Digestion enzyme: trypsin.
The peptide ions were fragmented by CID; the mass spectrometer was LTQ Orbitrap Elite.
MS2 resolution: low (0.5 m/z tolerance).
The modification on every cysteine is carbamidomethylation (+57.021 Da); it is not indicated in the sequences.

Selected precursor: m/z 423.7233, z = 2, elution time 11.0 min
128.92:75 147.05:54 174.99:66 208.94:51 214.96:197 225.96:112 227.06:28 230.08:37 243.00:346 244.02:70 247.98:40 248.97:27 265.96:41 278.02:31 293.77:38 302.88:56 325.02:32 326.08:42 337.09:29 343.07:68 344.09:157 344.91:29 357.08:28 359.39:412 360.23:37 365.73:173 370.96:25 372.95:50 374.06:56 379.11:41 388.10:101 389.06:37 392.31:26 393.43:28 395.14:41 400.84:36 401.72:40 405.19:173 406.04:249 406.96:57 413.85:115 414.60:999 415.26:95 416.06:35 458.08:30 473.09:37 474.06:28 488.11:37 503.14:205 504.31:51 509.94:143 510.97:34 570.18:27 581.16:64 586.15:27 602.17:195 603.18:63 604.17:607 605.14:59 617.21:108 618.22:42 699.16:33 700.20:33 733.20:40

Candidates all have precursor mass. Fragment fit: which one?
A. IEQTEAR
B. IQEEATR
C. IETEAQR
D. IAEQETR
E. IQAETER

Candidate C, IETEAQR. Matching b and y ions: 6 for A, 5 for B, 9 for C, 3 for D and 5 for E.

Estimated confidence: 0.99
Peak assignments: 414.60 -> precursor-18^2+, 604.17 -> y5, 243.00 -> b2, 503.14 -> y4, 214.96 -> a2, 344.09 -> b3, 225.96 -> b2-17, 174.99 -> y1, 605.14 -> y5 M+1, 374.06 -> y3, 504.31 -> y4 M+1, 326.08 -> b3-18, 733.20 -> y6, 473.09 -> b4, 357.08 -> y3-17, 586.15 -> y5-18